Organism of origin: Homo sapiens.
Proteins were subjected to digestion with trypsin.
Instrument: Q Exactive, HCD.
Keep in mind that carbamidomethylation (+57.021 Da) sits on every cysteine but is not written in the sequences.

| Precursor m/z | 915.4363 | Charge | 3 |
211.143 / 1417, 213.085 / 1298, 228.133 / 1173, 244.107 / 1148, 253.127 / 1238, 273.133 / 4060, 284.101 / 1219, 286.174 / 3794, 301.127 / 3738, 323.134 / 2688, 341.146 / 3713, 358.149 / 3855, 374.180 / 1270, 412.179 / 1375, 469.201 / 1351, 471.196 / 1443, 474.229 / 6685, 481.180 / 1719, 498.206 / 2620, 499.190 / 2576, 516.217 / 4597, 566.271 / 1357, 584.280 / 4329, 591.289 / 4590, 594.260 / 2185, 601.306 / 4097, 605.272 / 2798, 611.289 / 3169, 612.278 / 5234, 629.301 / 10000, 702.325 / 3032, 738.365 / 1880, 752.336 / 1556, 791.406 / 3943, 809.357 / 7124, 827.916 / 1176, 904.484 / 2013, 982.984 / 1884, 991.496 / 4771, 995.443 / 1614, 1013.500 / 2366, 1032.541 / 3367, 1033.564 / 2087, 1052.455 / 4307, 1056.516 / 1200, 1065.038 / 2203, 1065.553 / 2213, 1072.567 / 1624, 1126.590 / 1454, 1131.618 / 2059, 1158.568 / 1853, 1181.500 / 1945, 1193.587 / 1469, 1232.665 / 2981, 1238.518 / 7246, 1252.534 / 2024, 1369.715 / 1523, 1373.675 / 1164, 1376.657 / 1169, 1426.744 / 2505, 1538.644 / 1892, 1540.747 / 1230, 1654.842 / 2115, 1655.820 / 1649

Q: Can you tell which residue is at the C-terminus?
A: Arginine (R)

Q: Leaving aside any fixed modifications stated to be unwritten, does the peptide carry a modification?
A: Negative.

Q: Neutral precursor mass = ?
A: It is 2743.287 Da, since (m/z − 1.00728) × 3 gives that value.

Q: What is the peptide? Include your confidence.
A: ETQAGEFPMVNNGHTVQISLPSTMR
Chance of being right: 90%

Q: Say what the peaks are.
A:
213.085: b2-H2O
341.146: b3-H2O
412.179: b4-H2O
469.201: b5-H2O
591.289: y5
791.406: y7
827.916: y15^2
904.484: y8
982.984: y18-NH3^2
991.496: y18^2
1032.541: y9
1056.516: y19-NH3^2
1065.038: y19^2
1131.618: y10
1193.587: y22^2
1232.665: y11
1369.715: y12
1426.744: y13
1654.842: y15